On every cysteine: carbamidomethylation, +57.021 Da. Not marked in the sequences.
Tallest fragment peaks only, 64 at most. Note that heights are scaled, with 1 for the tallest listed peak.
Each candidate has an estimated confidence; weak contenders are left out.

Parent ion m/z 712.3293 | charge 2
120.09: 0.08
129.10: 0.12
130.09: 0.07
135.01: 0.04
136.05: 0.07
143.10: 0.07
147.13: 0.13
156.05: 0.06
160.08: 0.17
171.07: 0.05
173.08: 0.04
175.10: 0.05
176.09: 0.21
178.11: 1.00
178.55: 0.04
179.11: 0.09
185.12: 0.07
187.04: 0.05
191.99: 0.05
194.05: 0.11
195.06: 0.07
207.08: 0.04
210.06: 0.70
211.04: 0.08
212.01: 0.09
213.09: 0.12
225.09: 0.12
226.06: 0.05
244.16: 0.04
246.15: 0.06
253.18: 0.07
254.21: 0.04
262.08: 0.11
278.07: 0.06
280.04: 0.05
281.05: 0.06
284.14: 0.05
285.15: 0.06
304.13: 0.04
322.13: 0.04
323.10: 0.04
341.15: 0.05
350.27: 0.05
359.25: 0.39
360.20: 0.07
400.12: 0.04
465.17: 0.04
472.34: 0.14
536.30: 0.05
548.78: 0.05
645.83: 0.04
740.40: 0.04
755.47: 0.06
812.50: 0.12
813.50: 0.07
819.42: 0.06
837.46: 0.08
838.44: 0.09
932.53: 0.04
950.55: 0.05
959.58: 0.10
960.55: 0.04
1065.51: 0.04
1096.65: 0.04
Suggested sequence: DPN[Deamidated]HFGPADLPDK (confidence 0.99)
Calculated mass: 1422.6416 Da
Explained intensity: 32%
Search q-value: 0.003
Neutral mass: 1422.644 Da
Order not shown by the fragments: D1-P2, P7-A8
Assignments:
120.09 → Imm-F
129.10 → y1-H2O
147.13 → y1
185.12 → a2
213.09 → b2
244.16 → y2-H2O
262.08 → y2
341.15 → y3-H2O
359.25 → y3
360.20 → y3+i
465.17 → b4
472.34 → y4
548.78 → y10^2
755.47 → y7
812.50 → y8
813.50 → y8+i
819.42 → b8-H2O
837.46 → b8
959.58 → y9
960.55 → y9+i
1065.51 → b10
1096.65 → y10

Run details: enzyme=trypsin. The fragments were produced by HCD. Fragments were measured at unit resolution, so match them within 0.5 m/z.